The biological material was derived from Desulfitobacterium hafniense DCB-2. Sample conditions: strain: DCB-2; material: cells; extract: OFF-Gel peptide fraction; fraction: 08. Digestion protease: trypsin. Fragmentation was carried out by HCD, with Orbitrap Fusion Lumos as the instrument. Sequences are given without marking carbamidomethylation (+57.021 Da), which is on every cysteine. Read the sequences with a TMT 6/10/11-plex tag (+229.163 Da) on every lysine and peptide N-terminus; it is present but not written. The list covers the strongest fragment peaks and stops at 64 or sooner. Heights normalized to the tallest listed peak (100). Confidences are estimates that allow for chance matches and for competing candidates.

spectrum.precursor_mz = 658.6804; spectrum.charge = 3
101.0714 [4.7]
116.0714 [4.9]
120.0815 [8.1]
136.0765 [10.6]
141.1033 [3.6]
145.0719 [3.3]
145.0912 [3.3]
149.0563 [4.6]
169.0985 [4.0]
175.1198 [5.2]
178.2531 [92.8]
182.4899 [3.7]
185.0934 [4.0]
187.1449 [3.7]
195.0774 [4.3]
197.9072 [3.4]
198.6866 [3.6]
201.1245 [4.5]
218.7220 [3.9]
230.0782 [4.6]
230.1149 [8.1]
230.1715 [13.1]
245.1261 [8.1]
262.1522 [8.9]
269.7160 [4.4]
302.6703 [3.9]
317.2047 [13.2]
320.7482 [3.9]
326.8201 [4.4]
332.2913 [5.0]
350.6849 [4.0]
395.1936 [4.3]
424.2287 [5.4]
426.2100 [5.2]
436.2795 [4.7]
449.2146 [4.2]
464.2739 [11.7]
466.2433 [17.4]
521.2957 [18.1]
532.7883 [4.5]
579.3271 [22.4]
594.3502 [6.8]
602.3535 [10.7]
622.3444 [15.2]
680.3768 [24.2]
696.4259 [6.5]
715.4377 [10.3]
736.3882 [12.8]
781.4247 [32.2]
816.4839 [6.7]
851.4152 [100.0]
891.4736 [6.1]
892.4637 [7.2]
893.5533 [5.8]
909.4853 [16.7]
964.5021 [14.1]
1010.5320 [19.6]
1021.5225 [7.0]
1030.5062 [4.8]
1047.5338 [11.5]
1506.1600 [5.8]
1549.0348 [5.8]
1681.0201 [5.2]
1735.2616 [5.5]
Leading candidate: SFGTNDLTQTTLGFSR
Certainty: 99%
Modifications: only the fixed ones | Precursor mass error: +6.9 ppm | Cleavages seen: 14 of 15 | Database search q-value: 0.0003 | From protein: Pyruvate, phosphate dikinase (Dhaf_4251, B8FUI7) | Protein positions: 769-784 | Residues the ladder does not order: G13-F14
Annotated peaks: [(851.4152, "b_6"), (781.4247, "y_7"), (680.3768, "y_6"), (579.3271, "y_5"), (1010.5320, "y_9"), (521.2957, "b_3"), (466.2433, "y_4"), (909.4853, "y_8"), (622.3444, "b_4"), (964.5021, "b_7"), (317.2047, "b_1"), (230.1715, "cleaved tag"), (736.3882, "b_5"), (464.2739, "b_2"), (1047.5338, "b_8-18"), (262.1522, "y_2"), (120.0815, "imm(F)"), (230.1149, "int(TQ)"), (245.1261, "y_2-17"), (892.4637, "y_8-17"), (594.3502, "a_4"), (891.4736, "y_8-18"), (175.1198, "y_1"), (101.0714, "imm(Q)"), (436.2795, "a_2"), (230.0782, "int(ND)"), (449.2146, "y_4-17")]